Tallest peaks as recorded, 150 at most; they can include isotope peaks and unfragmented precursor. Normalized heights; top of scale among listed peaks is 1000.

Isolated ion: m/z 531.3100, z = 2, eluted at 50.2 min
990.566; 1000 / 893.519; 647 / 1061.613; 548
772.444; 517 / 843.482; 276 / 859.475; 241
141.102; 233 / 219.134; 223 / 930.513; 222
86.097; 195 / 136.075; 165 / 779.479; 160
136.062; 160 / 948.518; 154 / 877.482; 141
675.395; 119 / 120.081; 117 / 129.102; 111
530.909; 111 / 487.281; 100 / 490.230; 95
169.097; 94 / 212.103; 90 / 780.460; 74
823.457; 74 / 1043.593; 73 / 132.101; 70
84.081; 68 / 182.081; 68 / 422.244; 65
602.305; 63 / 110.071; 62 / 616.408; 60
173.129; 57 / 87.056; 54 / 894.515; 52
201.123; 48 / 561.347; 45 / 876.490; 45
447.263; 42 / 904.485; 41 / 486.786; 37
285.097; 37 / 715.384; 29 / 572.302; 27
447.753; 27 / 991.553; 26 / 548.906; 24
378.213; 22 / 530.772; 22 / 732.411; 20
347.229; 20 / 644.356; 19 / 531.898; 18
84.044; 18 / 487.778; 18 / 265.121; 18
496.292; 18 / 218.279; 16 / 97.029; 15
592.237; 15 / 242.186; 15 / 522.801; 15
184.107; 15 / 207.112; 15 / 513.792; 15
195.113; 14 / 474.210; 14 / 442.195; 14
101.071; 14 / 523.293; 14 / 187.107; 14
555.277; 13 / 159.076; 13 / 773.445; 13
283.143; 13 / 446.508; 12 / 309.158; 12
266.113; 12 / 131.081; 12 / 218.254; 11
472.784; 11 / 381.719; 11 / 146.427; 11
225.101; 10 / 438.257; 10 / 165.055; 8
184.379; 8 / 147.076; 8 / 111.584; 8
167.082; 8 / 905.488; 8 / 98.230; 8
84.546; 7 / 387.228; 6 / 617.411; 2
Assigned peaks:
132.101 y1
219.134 y2
347.229 y3
616.408 y5
779.479 y6
893.519 y7
447.263 y7++
990.566 y8
169.097 b2
283.143 b3
602.305 b5
715.384 b6
843.482 b7
422.244 b7++
930.513 b8
201.123 y2-H2O
876.490 y7-NH3
438.257 y7-H2O++
486.786 y8-H2O++
487.281 y8-NH3++
266.113 b3-NH3
141.102 a2
522.801 p-NH3++
1061.613 p
184.107 internal-PN-CO
212.103 internal-PN
242.186 internal-LK
561.347 internal-YRLK
772.444 internal-PNYRLK
84.081 immonium K-NH3
86.097 immonium L/I
87.056 immonium N
136.075 immonium Y
487.778 y8-NH3++ isotope
617.411 y5 isotope
773.445 internal-PNYRLK isotope
894.515 y7 isotope
Suggested sequence: APNYRLKSL
Match confidence: 0.99
Elemental formula: C48H80N14O13 | Share of listed intensity explained: 69% | Bond coverage: 8 of 8

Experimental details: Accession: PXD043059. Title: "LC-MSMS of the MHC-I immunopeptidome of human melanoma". The sample was obtained from Homo sapiens. Sample details: extract: MHC class I immunoprecipitated peptides. Digestion: none; peptides measured without protease treatment. Spectrometer: orbitrap.